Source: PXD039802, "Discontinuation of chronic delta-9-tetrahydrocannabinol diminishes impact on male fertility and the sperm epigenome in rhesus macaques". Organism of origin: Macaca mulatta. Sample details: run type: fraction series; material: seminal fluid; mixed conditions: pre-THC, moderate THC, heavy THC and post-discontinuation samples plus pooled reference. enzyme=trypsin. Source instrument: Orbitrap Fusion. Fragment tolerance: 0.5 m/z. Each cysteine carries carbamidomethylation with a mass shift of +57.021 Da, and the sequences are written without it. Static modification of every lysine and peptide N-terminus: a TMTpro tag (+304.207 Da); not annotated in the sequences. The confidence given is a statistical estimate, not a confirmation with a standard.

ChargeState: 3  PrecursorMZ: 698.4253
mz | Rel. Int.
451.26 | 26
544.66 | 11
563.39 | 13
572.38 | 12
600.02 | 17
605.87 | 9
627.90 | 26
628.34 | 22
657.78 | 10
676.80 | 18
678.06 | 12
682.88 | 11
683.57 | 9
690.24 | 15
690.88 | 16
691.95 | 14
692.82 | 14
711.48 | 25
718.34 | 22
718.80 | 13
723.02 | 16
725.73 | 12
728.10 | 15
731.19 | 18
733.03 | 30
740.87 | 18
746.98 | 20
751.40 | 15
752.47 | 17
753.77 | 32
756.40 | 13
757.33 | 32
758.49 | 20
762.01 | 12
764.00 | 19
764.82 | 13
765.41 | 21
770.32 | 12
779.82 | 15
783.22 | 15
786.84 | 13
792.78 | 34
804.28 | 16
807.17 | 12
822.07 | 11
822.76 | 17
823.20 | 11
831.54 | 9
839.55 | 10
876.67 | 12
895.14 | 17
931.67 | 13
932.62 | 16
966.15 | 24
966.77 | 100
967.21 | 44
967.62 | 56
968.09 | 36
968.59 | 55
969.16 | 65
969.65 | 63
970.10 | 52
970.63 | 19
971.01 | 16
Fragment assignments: 451.26 y(1) | 711.48 y(3) | 839.55 y(4) | 563.39 b(5)²⁺ | 627.90 b(6)²⁺ | 765.41 b(8)²⁺ | 822.07 b(9)²⁺
Candidate: GKSPFEQFLK
ID confidence: probable
Modifications: only the fixed ones
Matched intensity: 9%
Residues the ladder does not order: G1-F5